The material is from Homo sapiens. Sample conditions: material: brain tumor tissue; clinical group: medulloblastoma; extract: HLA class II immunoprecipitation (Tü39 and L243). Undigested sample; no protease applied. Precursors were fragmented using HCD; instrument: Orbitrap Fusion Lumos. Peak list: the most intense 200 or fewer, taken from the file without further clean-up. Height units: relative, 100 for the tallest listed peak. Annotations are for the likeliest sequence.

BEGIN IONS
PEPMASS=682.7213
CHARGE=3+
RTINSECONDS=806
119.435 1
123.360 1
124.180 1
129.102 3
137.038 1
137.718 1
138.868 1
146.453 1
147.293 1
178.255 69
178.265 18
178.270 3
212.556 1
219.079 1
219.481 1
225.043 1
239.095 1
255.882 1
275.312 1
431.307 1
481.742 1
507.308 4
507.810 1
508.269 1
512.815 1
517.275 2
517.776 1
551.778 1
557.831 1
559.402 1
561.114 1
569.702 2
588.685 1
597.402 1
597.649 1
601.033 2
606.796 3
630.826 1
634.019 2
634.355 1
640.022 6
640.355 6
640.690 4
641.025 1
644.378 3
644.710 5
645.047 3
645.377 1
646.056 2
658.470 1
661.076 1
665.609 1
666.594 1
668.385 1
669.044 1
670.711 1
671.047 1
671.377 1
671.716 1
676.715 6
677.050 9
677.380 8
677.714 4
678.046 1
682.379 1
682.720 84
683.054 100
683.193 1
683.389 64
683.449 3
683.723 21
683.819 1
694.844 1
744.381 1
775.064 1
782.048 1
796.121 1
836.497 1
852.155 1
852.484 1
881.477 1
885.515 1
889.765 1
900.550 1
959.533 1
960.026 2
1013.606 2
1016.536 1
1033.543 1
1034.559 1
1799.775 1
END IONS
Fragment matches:
431.307: y3 +KRK
559.402: y4 +K
658.470: y5 +V
1013.606: y8 +PEE
507.308: y8(2+)
557.831: y9(2+) +T
836.497: y14(2+)
900.550: y15(2+) +K
644.378: y16(3+) +M
1033.543: b9
517.275: b9(2+)
694.844: b12(2+) +PEE
744.381: b13(2+) +V
129.102: y1-H2O
508.269: b9-H2O(2+)
219.079: a2
676.715: precursor-H2O(3+)
677.050: precursor-NH3(3+)
682.720: precursor(3+)
507.810: y8(2+) isotope
517.776: b9(2+) isotope
644.710: y16(3+) isotope
645.047: y16(3+) 2nd isotope
645.377: y16(3+) 3rd isotope
677.380: precursor-NH3(3+) isotope
677.714: precursor-NH3(3+) 2nd isotope
678.046: precursor-NH3(3+) 3rd isotope
683.054: precursor(3+) isotope
683.389: precursor(3+) 2nd isotope
683.723: precursor(3+) 3rd isotope
Peptide call: DMKVRKSSTPEEVKKRK (probable, 90%)
PTMs: none; Formula: C86H156N28O27S; Bonds covered: 8 of 16; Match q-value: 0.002; Source protein: Cofilin-1 (CFL1, P23528); Order taken from the database: V4-S8, P10-E12, K15-K17